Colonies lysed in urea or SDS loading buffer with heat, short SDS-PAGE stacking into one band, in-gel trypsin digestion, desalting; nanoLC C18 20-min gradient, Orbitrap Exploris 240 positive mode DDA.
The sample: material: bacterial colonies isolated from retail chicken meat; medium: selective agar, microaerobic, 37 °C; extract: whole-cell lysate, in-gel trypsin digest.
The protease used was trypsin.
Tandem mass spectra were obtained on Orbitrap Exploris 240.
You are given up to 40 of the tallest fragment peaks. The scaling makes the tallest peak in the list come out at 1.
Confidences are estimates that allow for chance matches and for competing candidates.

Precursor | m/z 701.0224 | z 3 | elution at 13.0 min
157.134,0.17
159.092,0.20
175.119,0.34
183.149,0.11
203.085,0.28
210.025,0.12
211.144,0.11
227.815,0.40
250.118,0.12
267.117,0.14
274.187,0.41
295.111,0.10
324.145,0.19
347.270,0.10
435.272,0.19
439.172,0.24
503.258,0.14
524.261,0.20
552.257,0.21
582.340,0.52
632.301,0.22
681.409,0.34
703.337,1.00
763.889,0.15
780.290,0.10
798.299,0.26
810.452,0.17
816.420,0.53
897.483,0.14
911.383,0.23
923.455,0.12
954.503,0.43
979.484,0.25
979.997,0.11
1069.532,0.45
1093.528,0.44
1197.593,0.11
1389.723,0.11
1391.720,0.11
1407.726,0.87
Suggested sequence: AALDWHPLQN(+0.98)GSEVFFLR (99%)
Modifications: deamidation on N10
Elemental formula: C98H141N25O27
Monoisotopic mass: 2100.0429 Da
Observed mass: 2100.045 Da
Assignments: y1 (175.119); y3 (435.272); y4 (582.340); y5 (681.409); y6 (810.452); y7 (897.483); y8 (954.503); y9 (1069.532); y10 (1197.593); y12 (1407.726); y15++ (923.455); y16++ (979.997); y12-H2O (1389.723); y13-H2O++ (763.889); internal PL-CO (183.149); internal PL (211.144); internal WH (324.145); internal DWH (439.172); internal LDWH (552.257); immonium W (159.092)